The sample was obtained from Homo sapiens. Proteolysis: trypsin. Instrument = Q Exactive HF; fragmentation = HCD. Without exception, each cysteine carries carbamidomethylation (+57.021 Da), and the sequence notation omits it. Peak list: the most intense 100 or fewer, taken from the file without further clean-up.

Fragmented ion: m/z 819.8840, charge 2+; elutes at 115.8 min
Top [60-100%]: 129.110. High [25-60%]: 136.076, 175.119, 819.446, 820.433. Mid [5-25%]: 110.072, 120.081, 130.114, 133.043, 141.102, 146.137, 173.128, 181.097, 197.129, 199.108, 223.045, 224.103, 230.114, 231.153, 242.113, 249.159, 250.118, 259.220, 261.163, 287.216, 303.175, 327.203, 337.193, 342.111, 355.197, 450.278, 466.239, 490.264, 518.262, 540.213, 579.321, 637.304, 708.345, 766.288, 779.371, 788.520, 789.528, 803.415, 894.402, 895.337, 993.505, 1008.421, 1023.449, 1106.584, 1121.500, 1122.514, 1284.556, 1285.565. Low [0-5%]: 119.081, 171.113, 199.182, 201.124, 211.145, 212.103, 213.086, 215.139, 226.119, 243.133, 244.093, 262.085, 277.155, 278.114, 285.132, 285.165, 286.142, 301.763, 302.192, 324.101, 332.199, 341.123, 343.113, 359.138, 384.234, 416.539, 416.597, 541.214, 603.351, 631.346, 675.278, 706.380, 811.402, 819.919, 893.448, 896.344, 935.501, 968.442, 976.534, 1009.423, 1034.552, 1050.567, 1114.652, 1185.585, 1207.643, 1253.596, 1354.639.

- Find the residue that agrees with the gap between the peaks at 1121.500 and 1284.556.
  Gap 163.056: tyrosine (Y), residue mass 163.063.

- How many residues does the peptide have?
  The peptide has 14 residues.

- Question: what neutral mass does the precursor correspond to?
  Evaluating 2 × (m/z − 1.00728) gives 1637.753 Da.

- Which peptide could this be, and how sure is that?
  PSGLYLLEGCVCDR 0.99

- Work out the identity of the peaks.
    133.043 imm C(cam)
  136.076 imm Y
  175.119 y1
  224.103 b3-H2O
  242.113 b3
  327.203 a4
  337.193 b4-H2O
  355.197 b4
  490.264 a5
  518.262 b5
  603.351 a6
  631.346 b6
  766.288 y6
  895.337 y7
  896.344 y7 iso1
  1008.421 y8
  1009.423 y8 iso1
  1121.500 y9
  1284.556 y10
  1285.565 y10 iso1

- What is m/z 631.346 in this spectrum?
  The signal at m/z 631.346 corresponds to b6, namely the first 6 residues (PSGLYL), charge 1+.

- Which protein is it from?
  Ras-specific guanine nucleotide-releasing factor 1 (RASGRF1, Q13972), residues 62 to 75.

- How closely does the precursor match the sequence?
  Compared with the calculated m/z (819.8844), the error amounts to -0.4 ppm.

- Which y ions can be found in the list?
  y1, y6, y7, y8, y9 and y10.